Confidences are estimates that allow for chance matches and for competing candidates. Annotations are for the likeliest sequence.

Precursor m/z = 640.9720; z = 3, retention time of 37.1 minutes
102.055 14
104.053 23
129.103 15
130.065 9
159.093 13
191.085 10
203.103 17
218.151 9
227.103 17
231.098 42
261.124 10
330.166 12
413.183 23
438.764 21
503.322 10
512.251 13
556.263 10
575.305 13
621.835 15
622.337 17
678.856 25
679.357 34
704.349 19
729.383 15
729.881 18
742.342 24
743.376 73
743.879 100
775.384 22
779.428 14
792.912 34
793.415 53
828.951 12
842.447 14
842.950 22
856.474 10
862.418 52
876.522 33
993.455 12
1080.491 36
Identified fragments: 218.151 y2 +AK, 575.305 y5 +DIE, 704.349 y6 +E, 775.384 y7 +A, 862.418 y8 +S, 993.455 y9 +M, 1080.491 y10 +S, 231.098 b2 +TE, 330.166 b3 +V, 556.263 b5 +PE, 742.342 b6 +W, 129.103 y1-H2O, 203.103 a2, 413.183 internal PEW, 512.251 internal VPEW, 102.055 E immonium, 104.053 M immonium, 159.093 W immonium
What it could be:
  TEVPEWVSMSAEDIEAK [almost certain, 99%]
Modifications: none; Error: +6.2 ppm; Explained intensity: 39%; Cleavages seen: 11 of 16; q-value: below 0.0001; Neutral mass: 1919.894 Da; Order not fixed by the main ion series: T1-E2, P4-E5, D13-E15, A16-K17

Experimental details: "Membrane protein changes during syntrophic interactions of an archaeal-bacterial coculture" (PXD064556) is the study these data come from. Organisms in this study: Nitratidesulfovibrio vulgaris str. Hildenborough and Methanococcus maripaludis S2. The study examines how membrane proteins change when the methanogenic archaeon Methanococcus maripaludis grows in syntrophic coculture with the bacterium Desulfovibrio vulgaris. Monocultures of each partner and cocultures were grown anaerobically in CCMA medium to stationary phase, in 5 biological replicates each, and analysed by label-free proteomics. Conditions of this sample: treatment: monoculture; material: whole cells; medium: CCMA medium, anaerobic, 37 °C; time: stationary phase. The proteins had been digested by trypsin. Which instrument and fragmentation? Orbitrap Exploris 480 and HCD.